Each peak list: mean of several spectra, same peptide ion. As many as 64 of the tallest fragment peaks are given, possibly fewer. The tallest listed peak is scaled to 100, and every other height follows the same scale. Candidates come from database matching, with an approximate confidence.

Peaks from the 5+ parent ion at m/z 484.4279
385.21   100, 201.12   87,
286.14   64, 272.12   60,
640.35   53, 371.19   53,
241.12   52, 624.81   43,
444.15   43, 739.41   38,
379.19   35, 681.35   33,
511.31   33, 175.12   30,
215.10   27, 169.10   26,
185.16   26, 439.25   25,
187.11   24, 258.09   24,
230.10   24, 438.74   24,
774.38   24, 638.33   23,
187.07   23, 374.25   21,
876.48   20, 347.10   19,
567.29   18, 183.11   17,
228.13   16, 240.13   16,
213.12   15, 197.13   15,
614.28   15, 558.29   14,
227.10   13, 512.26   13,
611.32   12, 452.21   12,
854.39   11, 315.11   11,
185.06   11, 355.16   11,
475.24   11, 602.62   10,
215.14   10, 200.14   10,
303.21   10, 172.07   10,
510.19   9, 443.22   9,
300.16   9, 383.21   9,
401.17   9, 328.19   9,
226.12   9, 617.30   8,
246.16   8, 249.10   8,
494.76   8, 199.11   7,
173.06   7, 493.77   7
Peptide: VDLDGNPC[+57.0215]GELDEQHVEHARK
Reliability: 0.99
Molecular formula: C99H156N32O37S | Cleavages seen: 15 of 20 | Stretches of unproven order: V1-D2, G5-N6, G9-E10, E13-Q14, R20-K21
Annotated peaks:
187.11  a2
215.10  b2
286.14  int LDG
300.16  int GEL
303.21  y2
315.11  int PC[+57.0215]G
328.19  b3
347.10  int C[+57.0215]GE
374.25  y3
401.17  int DLDG
438.74  y7++
439.25  y7++ 13C
443.22  b4
444.15  int PC[+57.0215]GE
493.77  y8-H2O++
510.19  int DEQH
511.31  y4
558.29  y9-H2O++
567.29  y9++
614.28  b6
624.81  y10++
640.35  y5
681.35  y11++
739.41  y6
774.38  y13++
854.39  y14++
876.48  y7

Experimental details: The sample was sourced from Escherichia coli. Fragmentation by HCD.